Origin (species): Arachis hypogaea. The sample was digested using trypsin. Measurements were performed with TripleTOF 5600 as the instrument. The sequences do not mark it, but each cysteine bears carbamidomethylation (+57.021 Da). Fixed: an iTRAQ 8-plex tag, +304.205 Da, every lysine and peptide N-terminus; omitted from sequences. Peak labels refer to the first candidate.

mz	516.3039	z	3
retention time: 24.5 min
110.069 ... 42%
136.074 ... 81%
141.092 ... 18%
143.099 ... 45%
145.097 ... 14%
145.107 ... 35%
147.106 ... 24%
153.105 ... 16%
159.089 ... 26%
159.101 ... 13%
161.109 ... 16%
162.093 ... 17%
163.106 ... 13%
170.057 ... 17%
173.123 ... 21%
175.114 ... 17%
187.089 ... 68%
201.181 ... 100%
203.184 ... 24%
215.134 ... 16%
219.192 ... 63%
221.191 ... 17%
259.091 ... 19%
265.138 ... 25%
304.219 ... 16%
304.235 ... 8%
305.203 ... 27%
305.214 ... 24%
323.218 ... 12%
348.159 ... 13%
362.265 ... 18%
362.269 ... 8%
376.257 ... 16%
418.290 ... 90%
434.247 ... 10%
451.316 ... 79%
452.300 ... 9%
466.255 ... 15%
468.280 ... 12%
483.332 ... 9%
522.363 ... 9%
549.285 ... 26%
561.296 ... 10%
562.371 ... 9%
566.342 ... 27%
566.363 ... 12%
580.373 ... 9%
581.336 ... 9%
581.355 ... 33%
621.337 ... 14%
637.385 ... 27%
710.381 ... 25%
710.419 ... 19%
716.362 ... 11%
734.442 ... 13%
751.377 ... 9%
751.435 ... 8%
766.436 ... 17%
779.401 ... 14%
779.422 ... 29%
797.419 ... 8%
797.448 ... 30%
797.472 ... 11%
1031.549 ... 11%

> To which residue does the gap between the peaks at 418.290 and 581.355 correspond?
The spacing of 163.065 matches tyrosine (Y), whose residue mass is 163.063.

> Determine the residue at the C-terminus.
Lysine, i.e. K.

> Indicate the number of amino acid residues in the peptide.
The peptide has 8 residues.

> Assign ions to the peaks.
imm. Y: 136.07
b1: 418.29
y1: 451.32
y2: 566.34
b2: 581.36
y3: 637.39
b4-H2O: 779.42
b4: 797.45

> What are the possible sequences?
- LYESLADK, 0.99

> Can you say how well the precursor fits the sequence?
Compared with the calculated m/z (516.3027), the error amounts to +2.3 ppm.

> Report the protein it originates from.
T-complex protein 1 subunit zeta (Ahy_A04g017088, A0A445D9Y2), residues 163 to 170.